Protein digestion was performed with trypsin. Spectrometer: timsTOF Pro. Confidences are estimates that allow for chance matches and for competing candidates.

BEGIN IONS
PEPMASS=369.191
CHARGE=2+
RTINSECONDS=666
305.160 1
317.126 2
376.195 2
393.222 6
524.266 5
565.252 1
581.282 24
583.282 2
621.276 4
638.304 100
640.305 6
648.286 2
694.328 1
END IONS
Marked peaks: y3 +AFR 393.22; y4 +M 524.27; y5 +G 581.28; y6 +G 638.30; y2-NH3 305.16; y3-NH3 376.20; y6-NH3 621.28; internal GGMA 317.13
First choice: VGGMAFR
ID confidence: almost certain, 99%
Monoisotopic mass: 736.3690 Da
Matched intensity: 92%
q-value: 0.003
Measured neutral mass: 736.367 Da